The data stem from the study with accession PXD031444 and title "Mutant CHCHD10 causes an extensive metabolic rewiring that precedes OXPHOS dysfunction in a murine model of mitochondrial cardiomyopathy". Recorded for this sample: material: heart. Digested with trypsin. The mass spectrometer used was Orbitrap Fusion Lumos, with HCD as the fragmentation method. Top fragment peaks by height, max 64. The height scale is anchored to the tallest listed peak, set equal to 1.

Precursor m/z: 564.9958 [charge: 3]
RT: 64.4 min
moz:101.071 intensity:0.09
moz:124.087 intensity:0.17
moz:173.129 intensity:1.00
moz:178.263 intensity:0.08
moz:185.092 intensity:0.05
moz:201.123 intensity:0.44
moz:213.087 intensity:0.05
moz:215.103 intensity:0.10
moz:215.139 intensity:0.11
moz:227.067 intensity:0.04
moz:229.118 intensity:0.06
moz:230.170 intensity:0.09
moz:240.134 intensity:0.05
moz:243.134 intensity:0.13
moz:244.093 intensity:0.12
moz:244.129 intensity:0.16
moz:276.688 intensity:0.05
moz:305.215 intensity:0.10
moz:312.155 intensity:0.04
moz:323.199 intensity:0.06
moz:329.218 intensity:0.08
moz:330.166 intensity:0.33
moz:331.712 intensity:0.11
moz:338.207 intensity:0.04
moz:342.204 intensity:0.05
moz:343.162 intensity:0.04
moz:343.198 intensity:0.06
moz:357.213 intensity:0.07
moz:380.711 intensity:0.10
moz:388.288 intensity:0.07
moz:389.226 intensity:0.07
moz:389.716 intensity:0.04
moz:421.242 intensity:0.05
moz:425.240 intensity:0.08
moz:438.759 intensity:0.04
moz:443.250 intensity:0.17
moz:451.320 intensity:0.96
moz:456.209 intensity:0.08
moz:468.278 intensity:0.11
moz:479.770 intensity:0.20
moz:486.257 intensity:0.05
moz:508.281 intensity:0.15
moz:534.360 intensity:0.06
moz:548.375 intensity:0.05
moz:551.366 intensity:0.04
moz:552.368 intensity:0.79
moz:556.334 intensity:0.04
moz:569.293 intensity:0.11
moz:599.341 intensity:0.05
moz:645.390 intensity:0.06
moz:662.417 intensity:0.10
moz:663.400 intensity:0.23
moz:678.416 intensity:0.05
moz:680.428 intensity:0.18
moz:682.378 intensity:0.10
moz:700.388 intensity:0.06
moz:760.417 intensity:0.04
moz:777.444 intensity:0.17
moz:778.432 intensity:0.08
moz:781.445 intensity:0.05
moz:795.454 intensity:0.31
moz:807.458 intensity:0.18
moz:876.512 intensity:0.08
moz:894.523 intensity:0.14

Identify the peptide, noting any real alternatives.
1) TVELLSGVVDQTK[TMTpro] (0.99)

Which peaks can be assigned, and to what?
101.071 [immonium Q]; 173.129 [a2]; 201.123 [b2]; 215.103 [int. VD]; 215.139 [int. EL-CO]; 229.118 [int. VE]; 243.134 [int. EL]; 244.093 [int. DQ]; 244.129 [int. SGV]; 276.688 [y2 2+]; 305.215 [whole tag]; 312.155 [b3-H2O]; 330.166 [b3]; 331.712 [y3-H2O 2+]; 342.204 [int. VEL]; 343.162 [int. VDQ]; 343.198 [int. SGVV]; 357.213 [int. LSGV]; 389.226 [y4-H2O 2+]; 389.716 [y4-NH3 2+]; 425.240 [b4-H2O]; 438.759 [y5-H2O 2+]; 443.250 [b4]; 451.320 [y1]; 534.360 [y2-H2O]; 552.368 [y2]; 556.334 [b5]; 662.417 [y3-H2O]; 663.400 [y3-NH3]; 680.428 [y3]; 682.378 [b7-H2O]; 700.388 [b7]; 777.444 [y4-H2O]; 778.432 [y4-NH3]; 781.445 [b8-H2O]; 795.454 [y4]; 876.512 [y5-H2O]; 894.523 [y5]

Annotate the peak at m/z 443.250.
The ion observed at m/z 443.250 is b4. It represents the first 4 residues (TVEL), charge 1+.

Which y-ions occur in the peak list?
y1, y2, y3, y4 and y5.

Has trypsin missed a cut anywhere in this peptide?
It has none.

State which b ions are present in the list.
b2, b3, b4, b5 and b7.